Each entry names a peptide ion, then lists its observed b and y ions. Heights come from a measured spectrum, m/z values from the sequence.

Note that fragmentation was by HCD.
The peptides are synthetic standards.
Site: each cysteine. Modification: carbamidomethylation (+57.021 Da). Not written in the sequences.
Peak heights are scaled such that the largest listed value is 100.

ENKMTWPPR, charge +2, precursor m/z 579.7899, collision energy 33
- (175.119,73) y1
- (272.172,24) y2
- (369.224,100) y3
- (458.247,15) y7 2+
- (503.228,10) b4
- (515.269,11) y8 2+
- (555.304,23) y4
- (656.352,60) y5
- (787.392,49) y6
- (915.487,13) y7

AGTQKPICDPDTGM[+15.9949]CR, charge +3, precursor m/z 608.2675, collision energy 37
- (129.066,20) b2
- (175.119,15) y1
- (230.114,39) b3
- (320.631,5) y5 2+
- (335.150,17) y2
- (358.172,12) b4
- (426.671,47) y7 2+
- (482.185,7) y3
- (486.267,11) b5
- (539.206,47) y4
- (583.320,9) b6
- (640.254,95) y5
- (669.268,4) y11 2+
- (671.309,6) b13 2+
- (696.404,22) b7
- (733.315,6) y12 2+
- (755.281,58) y6
- (852.334,100) y7
- (856.435,4) b8
- (967.361,12) y8
- (971.461,19) b9
- (1127.391,7) y9
- (1240.475,4) y10
- (1337.528,6) y11

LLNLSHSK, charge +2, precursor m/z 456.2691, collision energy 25
- (147.113,2) y1
- (227.175,29) b2
- (234.145,4) y2
- (341.218,9) b3
- (343.185,8) y6 2+
- (371.204,3) y3
- (399.727,15) y7 2+
- (454.302,1) b4
- (458.236,15) y4
- (541.334,1) b5
- (571.320,14) y5
- (678.393,1) b6
- (685.363,100) y6
- (765.425,1) b7
- (798.447,18) y7

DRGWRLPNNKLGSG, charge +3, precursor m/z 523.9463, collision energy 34
- (163.071,36) y2
- (220.093,15) y3
- (272.135,5) b2
- (333.177,5) y4
- (336.172,19) b5 2+
- (392.714,8) b6 2+
- (393.709,9) y8 2+
- (441.241,2) b7 2+
- (450.251,1) y9 2+
- (461.272,2) y5
- (498.262,14) b8 2+
- (515.236,6) b4
- (528.301,2) y10 2+
- (555.284,37) b9 2+
- (575.315,3) y6
- (619.331,100) b10 2+
- (649.852,12) y12 2+
- (675.873,32) b11 2+
- (689.358,4) y7
- (704.384,23) b12 2+
- (786.410,9) y8
- (899.495,2) y9

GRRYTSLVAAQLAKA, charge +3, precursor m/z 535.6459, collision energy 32
- (218.150,43) y2
- (289.187,6) y3
- (402.271,2) y4
- (467.267,5) b8 2+
- (502.785,12) b9 2+
- (538.304,25) b10 2+
- (601.367,1) y6
- (602.333,100) b11 2+
- (658.875,55) b12 2+
- (672.404,5) y7
- (694.394,69) b13 2+
- (1075.601,2) b10

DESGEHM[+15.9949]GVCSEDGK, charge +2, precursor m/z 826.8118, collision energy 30
- (147.113,26) y1
- (204.134,100) y2
- (245.077,25) b2
- (319.161,62) y3
- (535.236,42) y5
- (568.229,69) y10 2+
- (655.232,48) b6
- (695.266,41) y6
- (704.777,68) y13 2+
- (769.298,33) y14 2+
- (802.267,28) b7
- (851.356,68) y8
- (998.392,30) y9
- (1135.451,20) y10
- (1334.462,17) b12
- (1449.489,29) b13

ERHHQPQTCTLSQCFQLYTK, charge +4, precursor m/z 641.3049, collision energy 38
- (147.113,42) y1
- (248.160,33) y2
- (286.151,6) b2
- (344.667,20) b5 2+
- (411.224,27) y3
- (423.210,4) b3
- (457.223,28) b7 2+
- (507.747,7) b8 2+
- (524.308,22) y4
- (560.269,39) b4
- (587.762,14) b9 2+
- (638.286,16) b10 2+
- (652.366,6) y5
- (688.327,100) b5
- (738.344,6) b12 2+
- (799.435,25) y6
- (913.439,9) b7
- (959.466,27) y7

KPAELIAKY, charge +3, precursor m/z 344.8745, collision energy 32
- (182.081,20) y1
- (226.155,38) b2
- (247.652,5) y4 2+
- (297.192,47) b3
- (310.176,87) y2
- (362.224,2) b7 2+
- (381.213,100) y3
- (426.235,81) b4
- (494.297,31) y4
- (539.319,86) b5

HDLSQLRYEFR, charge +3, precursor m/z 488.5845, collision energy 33
- (175.119,10) y1
- (253.093,24) b2
- (322.187,30) y2
- (366.177,1) b3
- (425.730,2) b7 2+
- (442.243,1) y6 2+
- (451.230,3) y3
- (453.209,2) b4
- (506.272,2) y7 2+
- (507.262,1) b8 2+
- (549.788,11) y8 2+
- (571.783,11) b9 2+
- (581.268,3) b5
- (606.330,60) y9 2+
- (614.293,9) y4
- (645.317,1) b10 2+
- (663.844,100) y10 2+
- (694.352,1) b6

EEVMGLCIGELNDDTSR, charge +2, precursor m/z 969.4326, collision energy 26
- (175.119,2) y1
- (259.092,20) b2
- (262.151,3) y2
- (358.161,35) b3
- (363.199,7) y3
- (478.226,6) y4
- (489.201,6) b4
- (546.223,10) b5
- (593.253,7) y5
- (640.283,4) y11 2+
- (659.307,19) b6
- (696.825,2) y12 2+
- (707.295,20) y6
- (725.336,3) y13 2+
- (790.856,24) y14 2+
- (819.338,12) b7
- (820.380,25) y7
- (840.390,13) y15 2+
- (932.422,12) b8
- (949.422,14) y8
- (989.443,6) b9
- (1006.444,100) y9
- (1118.486,5) b10
- (1119.528,35) y10
- (1231.570,2) b11
- (1279.558,61) y11
- (1392.642,9) y12
- (1449.664,28) y13
- (1580.704,7) y14

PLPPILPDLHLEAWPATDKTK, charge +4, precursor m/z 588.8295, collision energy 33
- (147.113,7) y1
- (211.144,60) b2
- (248.160,13) y2
- (296.669,7) y5 2+
- (308.197,21) b3
- (376.255,17) y3
- (380.714,68) y7 2+
- (405.250,4) b4
- (473.753,3) y8 2+
- (491.282,13) y4
- (503.940,6) y13 3+
- (518.334,12) b5
- (592.330,73) y5
- (630.335,2) y11 2+
- (631.418,3) b6
- (663.367,50) y6
- (668.387,2) b12 2+
- (682.374,6) y18 3+
- (698.865,8) y12 2+
- (703.906,4) b13 2+
- (714.725,16) y19 3+
- (755.407,11) y13 2+
- (760.420,100) y7
- (796.945,2) b14 2+
- (812.920,3) y14 2+
- (861.446,25) y15 2+
- (917.989,10) y16 2+
- (946.499,10) y8
- (974.531,4) y17 2+
- (1017.536,10) y9
- (1023.057,5) y18 2+
- (1146.579,9) y10
- (1259.663,5) y11